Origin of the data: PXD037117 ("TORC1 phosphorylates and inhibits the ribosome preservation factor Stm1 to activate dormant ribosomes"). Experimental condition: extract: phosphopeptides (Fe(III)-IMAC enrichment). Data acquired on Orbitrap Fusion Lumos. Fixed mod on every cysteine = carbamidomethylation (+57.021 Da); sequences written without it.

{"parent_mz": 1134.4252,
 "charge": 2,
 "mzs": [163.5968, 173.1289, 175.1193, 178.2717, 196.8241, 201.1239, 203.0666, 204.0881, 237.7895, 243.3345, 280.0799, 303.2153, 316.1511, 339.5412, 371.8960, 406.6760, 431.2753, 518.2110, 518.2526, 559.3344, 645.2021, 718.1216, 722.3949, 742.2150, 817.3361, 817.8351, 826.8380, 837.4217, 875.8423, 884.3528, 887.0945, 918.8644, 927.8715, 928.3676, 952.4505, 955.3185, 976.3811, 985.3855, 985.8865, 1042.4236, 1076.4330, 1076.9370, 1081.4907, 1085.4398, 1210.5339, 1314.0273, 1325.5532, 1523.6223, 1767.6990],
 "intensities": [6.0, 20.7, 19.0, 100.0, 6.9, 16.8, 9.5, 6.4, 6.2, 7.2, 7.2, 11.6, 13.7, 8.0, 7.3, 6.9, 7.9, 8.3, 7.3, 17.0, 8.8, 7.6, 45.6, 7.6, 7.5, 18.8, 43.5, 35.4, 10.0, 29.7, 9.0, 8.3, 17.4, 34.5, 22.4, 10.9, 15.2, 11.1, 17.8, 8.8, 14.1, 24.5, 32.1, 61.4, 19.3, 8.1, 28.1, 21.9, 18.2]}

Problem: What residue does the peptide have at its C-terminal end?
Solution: R (arginine).

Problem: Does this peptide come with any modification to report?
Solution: Yes - phosphorylation on S7.

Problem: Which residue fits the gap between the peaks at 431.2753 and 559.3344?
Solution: The two peaks differ by 128.0591; this matches glutamine (Q), residue mass 128.0586.

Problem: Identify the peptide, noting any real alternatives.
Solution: SLDSDES(ph)EDEEDDYQQKR
How sure: 99%
Close rivals: none found

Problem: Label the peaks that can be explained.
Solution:
* 175.1193 = y1+
* 303.2153 = y2+
* 431.2753 = y3+
* 559.3344 = y4+
* 722.3949 = y5+
* 837.4217 = y6+
* 952.4505 = y7+
* 1081.4907 = y8+
* 1210.5339 = y9+
* 1325.5532 = y10+
* 201.1239 = b2+
* 316.1511 = b3+
* 518.2110 = b5+
* 1523.6223 = y12-H3PO4+
* 826.8380 = y13-H3PO4++
* 1767.6990 = y14-H3PO4+
* 884.3528 = y14-H3PO4++
* 927.8715 = y15-H3PO4++
* 985.3855 = y16-H3PO4++
* 173.1289 = a2+
* 1085.4398 = prec-H3PO4++
* 203.0666 = int. DS
* 928.3676 = y15-H3PO4++ iso1
* 985.8865 = y16-H3PO4++ iso1

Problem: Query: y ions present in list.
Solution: y1, y2, y3, y4, y5, y6, y7, y8, y9 and y10.

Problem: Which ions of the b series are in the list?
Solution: b2, b3 and b5.

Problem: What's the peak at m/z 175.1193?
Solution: The m/z 175.1193 peak is y1+, meaning the last residue (R), charge 1+.

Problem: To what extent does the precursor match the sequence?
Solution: The m/z should be 1134.4266 in theory, so the error is -1.3 ppm.